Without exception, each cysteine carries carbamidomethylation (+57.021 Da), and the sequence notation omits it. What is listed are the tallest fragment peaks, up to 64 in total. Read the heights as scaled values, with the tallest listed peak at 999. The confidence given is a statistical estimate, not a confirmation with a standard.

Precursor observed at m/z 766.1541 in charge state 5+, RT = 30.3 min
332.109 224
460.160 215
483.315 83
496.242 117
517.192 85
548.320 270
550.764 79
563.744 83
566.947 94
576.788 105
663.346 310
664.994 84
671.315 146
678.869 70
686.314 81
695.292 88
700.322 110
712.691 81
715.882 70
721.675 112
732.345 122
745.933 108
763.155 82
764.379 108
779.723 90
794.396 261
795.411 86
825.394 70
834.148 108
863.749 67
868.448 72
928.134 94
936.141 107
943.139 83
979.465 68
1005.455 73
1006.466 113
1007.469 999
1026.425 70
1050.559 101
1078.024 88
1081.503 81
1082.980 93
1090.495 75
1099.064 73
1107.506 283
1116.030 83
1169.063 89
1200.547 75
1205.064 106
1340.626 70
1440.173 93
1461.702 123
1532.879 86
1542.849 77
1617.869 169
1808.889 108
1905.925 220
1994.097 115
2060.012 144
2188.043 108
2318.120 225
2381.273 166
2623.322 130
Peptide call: SEDAGGAEGETPHM[+15.9949]LLRPHVFM[+15.9949]PEVTPDMDYLPR (good, 90%)
Explained intensity: 24%; Backbone bonds with an ion: 9 of 33; Residues whose order the peaks leave open: S1-D3, A4-G5, A7-H13, M14-V25, P27-D28, Y31-R34
Labelled peaks: y5 (663.346), y9 (1107.506), y4 (548.320), y6 (794.396), b3 (332.109), b5 (460.160), y8 (1006.466), b6 (517.192), b21-NH3(2+) (1116.030), y9-NH3 (1090.495), y21(3+) (863.749)

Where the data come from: Species of origin: Homo sapiens. Protease for the digest: trypsin. Instrument of acquisition: maXis.